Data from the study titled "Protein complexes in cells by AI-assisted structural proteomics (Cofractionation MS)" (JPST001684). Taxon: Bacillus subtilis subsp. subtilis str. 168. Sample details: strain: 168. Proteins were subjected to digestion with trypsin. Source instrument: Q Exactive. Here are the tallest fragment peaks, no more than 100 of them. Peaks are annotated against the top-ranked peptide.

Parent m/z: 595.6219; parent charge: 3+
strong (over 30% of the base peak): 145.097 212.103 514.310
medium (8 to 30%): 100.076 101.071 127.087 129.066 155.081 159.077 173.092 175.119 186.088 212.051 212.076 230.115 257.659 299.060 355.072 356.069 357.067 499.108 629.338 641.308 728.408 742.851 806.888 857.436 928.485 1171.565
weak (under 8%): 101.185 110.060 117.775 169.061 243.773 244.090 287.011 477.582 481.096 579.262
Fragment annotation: 175.119 y1, 514.310 y4, 257.659 y4 2+, 629.338 y5, 728.408 y6, 928.485 y8, 1171.565 y10, 806.888 y15 2+, 173.092 b2, 230.115 b3, 641.308 y11-H2O 2+, 155.081 b2-H2O, 212.103 b3-H2O, 145.097 a2, 129.066 internal-GA, 159.077 internal-TG, 186.088 internal-GQ, 101.071 immonium Q
Best match: ATGAGQQDQAEVDPNKR [99%]
PTMs: none
Elemental formula: C71H117N25O29
Theoretical neutral mass: 1783.8449 Da
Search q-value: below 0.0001
Protein's organism: Bacillus subtilis
Precursor neutral mass: 1783.844 Da